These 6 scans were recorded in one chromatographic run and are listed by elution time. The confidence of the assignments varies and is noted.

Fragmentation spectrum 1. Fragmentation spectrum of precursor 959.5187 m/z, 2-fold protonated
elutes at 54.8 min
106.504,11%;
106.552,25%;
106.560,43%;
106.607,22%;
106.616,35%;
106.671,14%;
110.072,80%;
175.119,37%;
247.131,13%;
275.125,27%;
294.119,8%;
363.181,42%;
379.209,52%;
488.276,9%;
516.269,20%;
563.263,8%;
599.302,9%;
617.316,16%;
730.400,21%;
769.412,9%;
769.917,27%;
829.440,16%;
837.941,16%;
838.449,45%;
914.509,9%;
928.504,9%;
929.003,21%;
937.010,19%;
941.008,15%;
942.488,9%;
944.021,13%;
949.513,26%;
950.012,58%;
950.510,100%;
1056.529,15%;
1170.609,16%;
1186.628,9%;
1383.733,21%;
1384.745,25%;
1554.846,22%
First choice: IQHHTLLASPVRAEMGR via the M+2 peak [very strong, 99%]
Assigned peaks: y1 at 175.119, y3 at 363.181, y5 at 563.263, y11 at 1186.628, y14++ at 769.412, y15++ at 837.941, b3 at 379.209, b4 at 516.269, b5 at 617.316, b6 at 730.400, y10-NH3 at 1056.529, y13-NH3 at 1383.733, y15-NH3++ at 829.440, b5-H2O at 599.302, a4 at 488.276, prec-H2O++ at 949.513, prec-NH3++ at 950.012, internal HH-CO at 247.131, internal HH at 275.125, immonium H at 110.072, y14++ M+1 at 769.917, y15++ M+1 at 838.449, prec-NH3++ M+1 at 950.510, y13-NH3 M+1 at 1384.745

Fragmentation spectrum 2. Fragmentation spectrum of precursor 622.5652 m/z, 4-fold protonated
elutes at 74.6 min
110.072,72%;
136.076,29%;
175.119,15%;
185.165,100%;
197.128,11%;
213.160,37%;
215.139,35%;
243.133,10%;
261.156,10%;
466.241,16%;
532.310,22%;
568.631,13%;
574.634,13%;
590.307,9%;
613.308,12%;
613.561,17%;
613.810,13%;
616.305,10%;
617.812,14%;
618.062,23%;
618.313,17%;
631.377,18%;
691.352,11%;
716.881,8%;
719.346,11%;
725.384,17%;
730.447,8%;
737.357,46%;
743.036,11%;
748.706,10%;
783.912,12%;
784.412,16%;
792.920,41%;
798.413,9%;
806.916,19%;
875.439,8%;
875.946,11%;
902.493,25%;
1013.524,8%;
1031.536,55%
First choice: ELANELRRPPLC(cam)YHN(deam)GVQYR via the M+1 peak [moderate, 75%]
Assigned peaks: y1 at 175.119, y3 at 466.241, y6 at 737.357, y18+++ at 748.706, b2 at 243.133, b12++ at 725.384, b13++ at 806.916, b14++ at 875.439, a2 at 215.139, prec-H2O++++ at 617.812, prec-NH3++++ at 618.062, immonium H at 110.072, immonium Y at 136.076, prec-NH3++++ M+1 at 618.313, b14++ M+1 at 875.946

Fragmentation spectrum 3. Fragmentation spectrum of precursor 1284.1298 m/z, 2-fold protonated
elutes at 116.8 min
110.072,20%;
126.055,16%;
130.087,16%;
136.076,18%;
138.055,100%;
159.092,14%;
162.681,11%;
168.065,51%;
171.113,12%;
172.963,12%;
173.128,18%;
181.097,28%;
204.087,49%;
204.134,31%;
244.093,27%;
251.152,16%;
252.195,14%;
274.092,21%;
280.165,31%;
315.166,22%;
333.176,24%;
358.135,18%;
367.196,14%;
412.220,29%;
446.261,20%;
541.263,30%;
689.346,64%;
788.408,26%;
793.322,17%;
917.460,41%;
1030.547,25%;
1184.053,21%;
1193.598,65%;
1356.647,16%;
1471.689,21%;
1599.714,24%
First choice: SIPTVNENLENYYLEVNELEK(cam) [very weak, 25%]; else SIPTVNENLENYYLEVNELE(cam)K [very weak, 15%]
Assigned peaks for the first candidate: y1 at 204.134, y2 at 333.176, y3 at 446.261, y5 at 689.346, y6 at 788.408, y7 at 917.460, y8 at 1030.547, y9 at 1193.598, y10 at 1356.647, y19++ at 1184.053, y2-H2O at 315.166, b3-H2O at 280.165, a2 at 173.128, internal NE at 244.093, internal NEN at 358.135, internal PTVN at 412.220, internal PTVNE at 541.263, immonium Y at 136.076

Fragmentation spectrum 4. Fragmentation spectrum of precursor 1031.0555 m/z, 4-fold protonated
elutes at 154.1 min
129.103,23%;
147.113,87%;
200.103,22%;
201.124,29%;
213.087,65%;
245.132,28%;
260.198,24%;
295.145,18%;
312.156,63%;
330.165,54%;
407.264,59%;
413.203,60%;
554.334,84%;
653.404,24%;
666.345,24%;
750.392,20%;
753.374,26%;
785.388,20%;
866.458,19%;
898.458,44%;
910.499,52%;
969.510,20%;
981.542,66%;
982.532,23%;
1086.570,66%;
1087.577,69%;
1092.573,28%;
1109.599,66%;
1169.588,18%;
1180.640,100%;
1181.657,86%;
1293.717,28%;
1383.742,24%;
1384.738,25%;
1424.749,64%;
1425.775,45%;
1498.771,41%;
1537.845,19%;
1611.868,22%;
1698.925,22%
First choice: ETVLSALSREPTVDISPDTVGTLSLIMLAQAQEVFFLK via the M+2 peak [strong, 90%]
Assigned peaks: y1 at 147.113, y2 at 260.198, y3 at 407.264, y4 at 554.334, y5 at 653.404, y7 at 910.499, y8 at 981.542, y9 at 1109.599, y10 at 1180.640, y11 at 1293.717, y12 at 1424.749, y13 at 1537.845, b3 at 330.165, b10 at 1086.570, b13 at 1383.742, b14 at 1498.771, b15 at 1611.868, b17++ at 898.458, y1-H2O at 129.103, y9-NH3 at 1092.573, b2-H2O at 213.087, b3-H2O at 312.156, internal AQ at 200.103, internal TV at 201.124, internal IM at 245.132, internal FF at 295.145, internal PTVD at 413.203, b10 M+1 at 1087.577, b13 M+1 at 1384.738

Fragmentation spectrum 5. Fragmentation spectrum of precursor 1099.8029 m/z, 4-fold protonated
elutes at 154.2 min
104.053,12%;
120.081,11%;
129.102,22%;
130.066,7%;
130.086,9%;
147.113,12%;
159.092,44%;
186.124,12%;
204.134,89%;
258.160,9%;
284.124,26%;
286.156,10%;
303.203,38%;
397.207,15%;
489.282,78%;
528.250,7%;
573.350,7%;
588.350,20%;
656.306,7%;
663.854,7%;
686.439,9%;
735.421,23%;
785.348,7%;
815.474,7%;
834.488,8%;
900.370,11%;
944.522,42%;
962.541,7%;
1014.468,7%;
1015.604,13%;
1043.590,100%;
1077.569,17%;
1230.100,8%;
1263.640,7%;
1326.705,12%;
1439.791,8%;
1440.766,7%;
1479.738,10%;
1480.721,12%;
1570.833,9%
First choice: IGRFVIEEVPGELMQEDLATDDVMLLDTWDQVFVWVGK via the M+3 peak [very strong, 98%]
Assigned peaks: y1 at 147.113, y2 at 204.134, y3 at 303.203, y4 at 489.282, y5 at 588.350, y6 at 735.421, y7 at 834.488, y8 at 962.541, y9 at 1077.569, y12 at 1479.738, b5 at 573.350, b6 at 686.439, b7 at 815.474, b8 at 944.522, b9 at 1043.590, b12 at 1326.705, b12++ at 663.854, b13 at 1439.791, b14 at 1570.833, y1-H2O at 129.102, y1-NH3 at 130.086, y2-H2O at 186.124, internal VW-CO at 258.160, internal PGE at 284.124, internal VW at 286.156, internal PGEL at 397.207, internal PGELM at 528.250, internal PGELMQ at 656.306, immonium M at 104.053, immonium F at 120.081, immonium W at 159.092

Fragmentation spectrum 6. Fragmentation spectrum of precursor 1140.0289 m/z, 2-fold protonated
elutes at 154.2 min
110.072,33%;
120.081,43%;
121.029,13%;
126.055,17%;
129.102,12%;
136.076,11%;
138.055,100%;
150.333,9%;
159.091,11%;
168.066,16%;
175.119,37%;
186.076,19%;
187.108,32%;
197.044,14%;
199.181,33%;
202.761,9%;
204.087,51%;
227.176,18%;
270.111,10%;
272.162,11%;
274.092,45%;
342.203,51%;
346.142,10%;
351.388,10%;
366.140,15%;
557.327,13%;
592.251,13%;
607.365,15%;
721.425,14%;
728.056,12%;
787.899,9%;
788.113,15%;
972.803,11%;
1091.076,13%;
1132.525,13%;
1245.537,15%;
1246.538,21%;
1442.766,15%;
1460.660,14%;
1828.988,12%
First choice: ILDVMDMTIFDFLMGNMDR via the M+2 peak [weak, 40%]; else ILDIMDMTVFDFLMGNMDR via the M+2 peak [very weak, 30%]
Assigned peaks for the first candidate: y1 at 175.119, y5 at 592.251, y10 at 1245.537, b2 at 227.176, b3 at 342.203, a2 at 199.181, internal DVM at 346.142, immonium F at 120.081, y10 M+1 at 1246.538

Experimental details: Organisms in this study: Homo sapiens and Mus musculus. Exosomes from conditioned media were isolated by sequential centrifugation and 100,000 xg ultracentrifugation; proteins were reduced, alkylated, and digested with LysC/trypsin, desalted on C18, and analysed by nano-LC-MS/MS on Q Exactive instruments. Experimental condition: material: exosomes from cell culture supernatant; extract: sequential ultracentrifugation, tryptic digest. Proteins were proteolysed with trypsin. MS2 fragmentation method: HCD.